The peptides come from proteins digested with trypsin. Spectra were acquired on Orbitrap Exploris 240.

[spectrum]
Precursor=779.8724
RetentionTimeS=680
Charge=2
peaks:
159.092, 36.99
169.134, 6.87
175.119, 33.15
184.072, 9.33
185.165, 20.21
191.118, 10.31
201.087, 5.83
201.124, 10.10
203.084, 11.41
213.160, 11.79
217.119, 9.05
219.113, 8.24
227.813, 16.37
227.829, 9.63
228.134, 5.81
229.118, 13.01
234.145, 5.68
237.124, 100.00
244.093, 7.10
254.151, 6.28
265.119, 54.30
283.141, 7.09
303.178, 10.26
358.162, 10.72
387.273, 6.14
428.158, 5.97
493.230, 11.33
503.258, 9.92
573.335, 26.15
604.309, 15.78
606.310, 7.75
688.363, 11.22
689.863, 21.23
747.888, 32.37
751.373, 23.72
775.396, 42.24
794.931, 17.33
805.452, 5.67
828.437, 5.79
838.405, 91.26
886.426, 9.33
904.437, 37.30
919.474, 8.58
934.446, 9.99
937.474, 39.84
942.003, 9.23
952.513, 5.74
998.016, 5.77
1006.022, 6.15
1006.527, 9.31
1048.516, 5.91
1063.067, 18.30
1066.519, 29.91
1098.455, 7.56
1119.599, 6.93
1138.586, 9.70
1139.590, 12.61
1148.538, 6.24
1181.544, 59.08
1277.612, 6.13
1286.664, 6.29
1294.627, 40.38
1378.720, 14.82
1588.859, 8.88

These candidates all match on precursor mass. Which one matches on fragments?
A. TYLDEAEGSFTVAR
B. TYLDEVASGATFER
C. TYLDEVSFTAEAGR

Best fit: C
The matched b and y ions number 7 for A, 8 for B and 12 for C.

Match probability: 0.99
Peak annotations: a2+ = 237.124, y8+ = 838.405, y11+ = 1181.544, b2+ = 265.119, y12+ = 1294.627, y9+ = 937.474, y1+ = 175.119, y10+ = 1066.519, y7+ = 751.373, y6+ = 604.309, internal LD = 229.118, b4+ = 493.230, internal LDE = 358.162, y3+ = 303.178, internal LD-CO = 201.124, y5+ = 503.258, y12-NH3+ = 1277.612, y10-H2O+ = 1048.516, internal AE = 201.087